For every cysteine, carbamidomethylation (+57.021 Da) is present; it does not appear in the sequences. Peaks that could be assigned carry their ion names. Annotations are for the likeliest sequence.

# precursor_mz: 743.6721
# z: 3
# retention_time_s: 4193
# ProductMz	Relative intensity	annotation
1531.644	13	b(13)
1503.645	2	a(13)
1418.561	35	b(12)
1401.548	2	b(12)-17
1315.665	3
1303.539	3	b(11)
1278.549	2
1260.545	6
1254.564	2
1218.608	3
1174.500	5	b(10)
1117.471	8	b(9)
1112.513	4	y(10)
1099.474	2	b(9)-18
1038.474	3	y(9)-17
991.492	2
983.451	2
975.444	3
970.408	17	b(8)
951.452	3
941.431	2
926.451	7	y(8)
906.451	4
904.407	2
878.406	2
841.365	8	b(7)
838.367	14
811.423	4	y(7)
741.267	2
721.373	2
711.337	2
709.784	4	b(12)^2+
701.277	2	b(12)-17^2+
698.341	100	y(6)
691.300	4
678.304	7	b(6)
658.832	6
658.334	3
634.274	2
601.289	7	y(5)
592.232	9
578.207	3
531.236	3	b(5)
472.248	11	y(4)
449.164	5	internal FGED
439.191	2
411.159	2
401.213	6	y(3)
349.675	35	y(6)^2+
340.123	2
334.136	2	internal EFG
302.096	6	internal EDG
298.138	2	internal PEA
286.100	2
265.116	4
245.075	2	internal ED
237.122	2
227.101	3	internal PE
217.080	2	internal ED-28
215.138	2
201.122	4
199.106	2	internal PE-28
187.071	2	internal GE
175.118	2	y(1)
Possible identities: {"KEDGTFYEFGEDIPEAPER": 0.99}
Modified residues: none
Formula: C99H141N23O36
Precursor error: +1.6 ppm
Protein match: Asparagine--tRNA ligase, cytoplasmic (NARS1, O43776)
Residues: 407-425
Taxon: Homo sapiens
Observed mass: 2227.994 Da
Order taken from the database: K1-T5, P17-E18

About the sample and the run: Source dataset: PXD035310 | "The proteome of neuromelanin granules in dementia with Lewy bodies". The origin of the sample is Homo sapiens. Exploratory study of the proteome of neuromelanin granules and the surrounding substantia nigra tissue, isolated by laser microdissection from post-mortem brains of dementia with Lewy bodies cases and healthy controls. Global label-free data-dependent proteomics was validated by targeted parallel reaction monitoring. Protein digestion was performed with trypsin. Note that the data were acquired on Orbitrap Fusion Lumos with HCD fragmentation.